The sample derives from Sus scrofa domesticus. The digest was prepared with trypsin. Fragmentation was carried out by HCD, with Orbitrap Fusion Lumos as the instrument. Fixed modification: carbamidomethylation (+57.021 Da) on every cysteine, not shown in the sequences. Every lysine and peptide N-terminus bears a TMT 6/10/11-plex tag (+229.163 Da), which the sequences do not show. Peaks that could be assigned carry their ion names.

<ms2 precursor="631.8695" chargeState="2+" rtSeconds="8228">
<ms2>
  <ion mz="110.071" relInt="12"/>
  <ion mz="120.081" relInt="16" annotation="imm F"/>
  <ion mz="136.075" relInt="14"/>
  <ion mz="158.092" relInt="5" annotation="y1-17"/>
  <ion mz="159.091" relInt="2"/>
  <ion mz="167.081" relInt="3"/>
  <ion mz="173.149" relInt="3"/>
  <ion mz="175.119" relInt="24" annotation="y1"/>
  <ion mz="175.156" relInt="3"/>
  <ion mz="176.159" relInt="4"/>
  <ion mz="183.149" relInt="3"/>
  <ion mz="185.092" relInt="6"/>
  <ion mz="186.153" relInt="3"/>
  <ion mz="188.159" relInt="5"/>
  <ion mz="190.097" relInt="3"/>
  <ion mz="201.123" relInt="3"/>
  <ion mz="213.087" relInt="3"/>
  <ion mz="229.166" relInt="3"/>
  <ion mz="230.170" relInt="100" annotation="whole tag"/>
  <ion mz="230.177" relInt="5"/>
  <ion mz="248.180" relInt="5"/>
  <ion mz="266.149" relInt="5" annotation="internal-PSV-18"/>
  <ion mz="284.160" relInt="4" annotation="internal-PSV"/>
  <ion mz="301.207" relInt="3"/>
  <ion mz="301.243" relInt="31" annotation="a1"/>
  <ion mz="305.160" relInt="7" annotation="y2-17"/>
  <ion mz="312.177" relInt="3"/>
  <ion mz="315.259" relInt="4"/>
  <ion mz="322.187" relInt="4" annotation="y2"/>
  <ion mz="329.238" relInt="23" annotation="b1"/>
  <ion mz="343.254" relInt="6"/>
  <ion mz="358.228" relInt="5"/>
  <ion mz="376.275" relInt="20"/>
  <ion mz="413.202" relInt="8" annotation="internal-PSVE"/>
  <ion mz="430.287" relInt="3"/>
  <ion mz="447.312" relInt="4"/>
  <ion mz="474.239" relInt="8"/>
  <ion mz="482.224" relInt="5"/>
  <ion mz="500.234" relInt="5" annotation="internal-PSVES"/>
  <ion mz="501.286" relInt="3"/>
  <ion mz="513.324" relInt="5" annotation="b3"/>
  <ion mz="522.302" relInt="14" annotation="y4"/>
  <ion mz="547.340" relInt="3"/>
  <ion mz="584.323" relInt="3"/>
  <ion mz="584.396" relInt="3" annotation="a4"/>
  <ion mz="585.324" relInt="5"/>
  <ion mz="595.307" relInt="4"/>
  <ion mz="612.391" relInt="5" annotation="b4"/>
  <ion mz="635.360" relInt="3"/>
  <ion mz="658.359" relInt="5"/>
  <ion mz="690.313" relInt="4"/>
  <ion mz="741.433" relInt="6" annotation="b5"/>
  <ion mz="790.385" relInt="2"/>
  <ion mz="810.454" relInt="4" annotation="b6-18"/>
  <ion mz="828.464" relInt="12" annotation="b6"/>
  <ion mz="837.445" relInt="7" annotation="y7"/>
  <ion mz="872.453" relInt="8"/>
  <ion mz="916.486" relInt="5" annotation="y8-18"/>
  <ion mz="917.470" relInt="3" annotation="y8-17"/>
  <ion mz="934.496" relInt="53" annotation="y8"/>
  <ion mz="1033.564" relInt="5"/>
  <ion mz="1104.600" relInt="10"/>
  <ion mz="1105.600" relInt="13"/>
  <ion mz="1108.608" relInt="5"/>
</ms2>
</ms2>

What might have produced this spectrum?
1. VPSVESLFR, very strong, 99%

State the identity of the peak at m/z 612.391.
m/z 612.391 = b4; the first 4 residues (VPSV), charge 1+.

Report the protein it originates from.
Golgin A4 (GOLGA4, A0A0B8RZJ6), residues 91 to 99.

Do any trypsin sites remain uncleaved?
None were missed.

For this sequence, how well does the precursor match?
We calculate m/z 631.8689, so the error is +0.9 ppm.